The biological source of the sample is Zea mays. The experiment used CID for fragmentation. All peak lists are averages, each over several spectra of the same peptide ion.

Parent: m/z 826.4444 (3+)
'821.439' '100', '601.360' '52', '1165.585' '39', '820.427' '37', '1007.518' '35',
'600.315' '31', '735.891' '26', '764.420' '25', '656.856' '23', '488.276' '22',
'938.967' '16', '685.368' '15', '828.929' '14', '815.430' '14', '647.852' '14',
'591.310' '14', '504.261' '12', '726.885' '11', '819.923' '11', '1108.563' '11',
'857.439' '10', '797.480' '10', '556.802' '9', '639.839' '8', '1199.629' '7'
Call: KPYVIPVGGSNSLGTWGYIEAIR
Estimated probability: 99%
Mods: none | Molecular formula: C115H177N29O32 | Explained intensity: 97% | Residues the ladder does not order: K1-V4, P6-V7, G8-N11, I19-R23
Peaks accounted for: 488.276 = b4 | 504.261 = y8(2+) | 556.802 = b11(2+) | 591.310 = b12-H2O(2+) | 600.315 = b12(2+) | 601.360 = b5 | 639.839 = y11(2+) | 647.852 = b13-H2O(2+) | 656.856 = b13(2+) | 685.368 = b14(2+) | 726.885 = b15-H2O(2+) | 735.891 = b15(2+) | 764.420 = y6 | 797.480 = b7 | 819.923 = b16-H2O(2+) | 820.427 = precursor-H2O(3+) | 821.439 = y7 | 828.929 = b16(2+) | 857.439 = b17(2+) | 938.967 = b18(2+) | 1007.518 = y8 | 1108.563 = y9 | 1165.585 = y10 | 1199.629 = b12